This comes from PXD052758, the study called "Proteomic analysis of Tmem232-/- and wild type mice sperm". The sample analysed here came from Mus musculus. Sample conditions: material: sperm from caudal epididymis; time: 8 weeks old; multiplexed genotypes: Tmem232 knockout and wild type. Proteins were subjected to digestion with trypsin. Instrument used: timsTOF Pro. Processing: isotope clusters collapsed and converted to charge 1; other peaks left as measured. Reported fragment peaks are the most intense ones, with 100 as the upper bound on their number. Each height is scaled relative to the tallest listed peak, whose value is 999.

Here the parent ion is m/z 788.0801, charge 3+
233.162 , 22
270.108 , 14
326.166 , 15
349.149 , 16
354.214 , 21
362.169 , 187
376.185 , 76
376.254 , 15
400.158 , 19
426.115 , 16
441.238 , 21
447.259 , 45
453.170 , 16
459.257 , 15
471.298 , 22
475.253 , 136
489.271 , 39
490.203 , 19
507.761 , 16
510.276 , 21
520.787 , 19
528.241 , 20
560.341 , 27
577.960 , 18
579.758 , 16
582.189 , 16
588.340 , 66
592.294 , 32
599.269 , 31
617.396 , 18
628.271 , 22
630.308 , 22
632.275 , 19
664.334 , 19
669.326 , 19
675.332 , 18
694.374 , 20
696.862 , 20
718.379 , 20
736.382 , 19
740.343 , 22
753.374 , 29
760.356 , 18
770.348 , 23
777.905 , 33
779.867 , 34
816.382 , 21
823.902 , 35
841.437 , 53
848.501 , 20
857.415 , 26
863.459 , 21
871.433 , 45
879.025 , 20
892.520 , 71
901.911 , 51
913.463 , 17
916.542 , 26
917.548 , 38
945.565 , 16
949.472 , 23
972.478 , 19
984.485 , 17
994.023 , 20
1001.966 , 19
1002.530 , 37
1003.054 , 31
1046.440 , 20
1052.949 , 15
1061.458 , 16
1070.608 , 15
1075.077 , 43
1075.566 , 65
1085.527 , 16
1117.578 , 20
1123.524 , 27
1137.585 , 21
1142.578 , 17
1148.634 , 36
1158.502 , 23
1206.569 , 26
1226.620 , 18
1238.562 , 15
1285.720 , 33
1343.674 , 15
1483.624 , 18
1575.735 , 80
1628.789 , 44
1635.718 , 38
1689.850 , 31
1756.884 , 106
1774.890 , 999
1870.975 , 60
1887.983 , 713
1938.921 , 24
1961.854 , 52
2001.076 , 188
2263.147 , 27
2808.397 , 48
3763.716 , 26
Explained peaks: 376.254 [y3 +KTK], 617.396 [y5 +LQ], 916.542 [y8 +GEL], 1148.634 [y10 +MT], 1774.890 [y15], 1887.983 [y16 +L], 2001.076 [y17 +I], 2263.147 [y19 +DF], 362.169 [b3 +VDF], 475.253 [b4 +I], 588.340 [b5 +L], 1756.884 [y15-H2O], 447.259 [a4], 560.341 [a5], 376.185 [int DFI], 489.271 [int DFIL]
Candidate: VDFILPMNFHMTGELLQKTK
ID confidence: 90%
Modifications: none
Formula: C108H172N26O29S2
Share of listed intensity explained: 55%
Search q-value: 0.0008
Source protein: Serine protease inhibitor Kazal-type 8 (Spink8, Q09TK9)
Observed mass: 2361.218 Da
Cleavage: one end was not made by the enzyme
Residues the ladder does not order: D2-F3, P6-H10, M11-T12, G13-L15, L16-Q17, K18-K20